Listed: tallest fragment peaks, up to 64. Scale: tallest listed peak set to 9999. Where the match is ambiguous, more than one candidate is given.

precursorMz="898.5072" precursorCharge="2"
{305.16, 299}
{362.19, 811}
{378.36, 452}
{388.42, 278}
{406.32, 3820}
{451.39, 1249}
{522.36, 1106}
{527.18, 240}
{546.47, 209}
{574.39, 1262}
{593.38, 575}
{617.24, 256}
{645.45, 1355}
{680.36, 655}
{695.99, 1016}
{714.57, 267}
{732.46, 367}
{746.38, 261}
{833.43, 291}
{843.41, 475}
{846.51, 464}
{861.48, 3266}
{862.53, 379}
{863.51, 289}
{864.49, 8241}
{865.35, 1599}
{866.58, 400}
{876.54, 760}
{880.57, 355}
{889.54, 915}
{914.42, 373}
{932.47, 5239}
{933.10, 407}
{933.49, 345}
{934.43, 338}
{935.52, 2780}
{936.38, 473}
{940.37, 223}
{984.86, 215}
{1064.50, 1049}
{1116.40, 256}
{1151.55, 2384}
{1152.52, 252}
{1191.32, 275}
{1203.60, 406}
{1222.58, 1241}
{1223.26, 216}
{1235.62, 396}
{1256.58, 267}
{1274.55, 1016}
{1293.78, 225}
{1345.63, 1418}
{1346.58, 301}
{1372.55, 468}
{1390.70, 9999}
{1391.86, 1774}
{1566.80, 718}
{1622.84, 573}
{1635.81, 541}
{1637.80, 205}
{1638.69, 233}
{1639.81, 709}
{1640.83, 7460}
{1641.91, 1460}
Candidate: (tmtpro)-TPAASEAPSSAAK(tmtpro) 99%
Modified residues: a TMTpro tag on the N-terminus and a TMTpro tag on K13
Calculated mass: 1794.9973 Da
Precursor error: +1.4 ppm
Bonds covered: 11 of 12
Observed mass: 1795.000 Da
Specificity: one end was not made by the enzyme
Stretches of unproven order: P8-S9
Peak identities:
451.39: y1
522.36: y2
593.38: y3
680.36: y4
864.49: y6
935.52: y7
1064.50: y8
1151.55: y9
1222.58: y10
1293.78: y11
1390.70: y12
695.99: y12++
406.32: b1
574.39: b3
645.45: b4
732.46: b5
861.48: b6
932.47: b7
1203.60: b10
1274.55: b11
1345.63: b12
846.51: y6-H2O
843.41: b6-H2O
914.42: b7-H2O
1256.58: b11-H2O
378.36: a1
546.47: a3
833.43: a6
889.54: precursor-H2O++
862.53: b6 M+1
865.35: y6 M+1
936.38: y7 M+1
1152.52: y9 M+1
1346.58: b12 M+1
1391.86: y12 M+1

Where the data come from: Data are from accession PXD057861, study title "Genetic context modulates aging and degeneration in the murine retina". Sample from Mus musculus. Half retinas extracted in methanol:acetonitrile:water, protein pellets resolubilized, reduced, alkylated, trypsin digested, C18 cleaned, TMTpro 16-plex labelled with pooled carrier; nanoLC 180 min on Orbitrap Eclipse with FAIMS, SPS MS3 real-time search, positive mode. Protein cleavage by trypsin. The peptide ions were fragmented by CID; the mass spectrometer was Orbitrap Eclipse. Fragment m/z values are accurate only to about 0.5.